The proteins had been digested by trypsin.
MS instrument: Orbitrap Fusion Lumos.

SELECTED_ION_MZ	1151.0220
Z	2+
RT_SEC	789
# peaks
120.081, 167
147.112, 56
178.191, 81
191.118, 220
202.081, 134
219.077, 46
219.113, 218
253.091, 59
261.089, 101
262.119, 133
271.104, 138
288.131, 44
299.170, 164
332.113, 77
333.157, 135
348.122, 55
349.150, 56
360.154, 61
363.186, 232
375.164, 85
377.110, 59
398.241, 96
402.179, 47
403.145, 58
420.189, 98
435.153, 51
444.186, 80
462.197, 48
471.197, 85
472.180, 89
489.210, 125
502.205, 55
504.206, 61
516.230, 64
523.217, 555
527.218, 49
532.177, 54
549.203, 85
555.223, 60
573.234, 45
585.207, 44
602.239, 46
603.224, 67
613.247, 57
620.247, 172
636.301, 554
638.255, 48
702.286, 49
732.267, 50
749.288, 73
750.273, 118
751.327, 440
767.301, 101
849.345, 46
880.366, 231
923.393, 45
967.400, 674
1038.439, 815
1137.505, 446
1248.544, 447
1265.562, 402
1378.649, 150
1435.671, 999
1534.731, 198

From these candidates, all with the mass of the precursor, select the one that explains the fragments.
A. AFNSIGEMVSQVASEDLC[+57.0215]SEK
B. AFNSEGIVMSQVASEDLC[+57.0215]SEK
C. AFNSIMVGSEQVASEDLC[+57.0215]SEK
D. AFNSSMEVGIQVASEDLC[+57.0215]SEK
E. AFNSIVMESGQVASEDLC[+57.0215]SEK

AFNSSMEVGIQVASEDLC[+57.0215]SEK, listed as D.

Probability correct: 99%
Ion assignments: 120.081 [immonium F], 147.112 [y1], 191.118 [a2], 202.081 [int NS], 219.113 [b2], 261.089 [int ME], 262.119 [int FN], 299.170 [int GIQ], 333.157 [b3], 348.122 [int SME], 349.150 [int FNS], 363.186 [y3], 377.110 [int C[+57.0215]SE], 398.241 [int VGIQ], 402.179 [b4-H2O], 403.145 [int ASED], 420.189 [b4], 435.153 [int SSME], 489.210 [b5-H2O], 523.217 [y4], 620.247 [b6-H2O], 636.301 [y5], 638.255 [b6], 749.288 [b7-H2O], 750.273 [b7-NH3], 751.327 [y6], 767.301 [b7], 849.345 [b8-NH3], 880.366 [y7], 923.393 [b9], 967.400 [y8], 1038.439 [y9], 1137.505 [y10], 1248.544 [y11-NH3], 1265.562 [y11], 1378.649 [y12], 1435.671 [y13], 1534.731 [y14]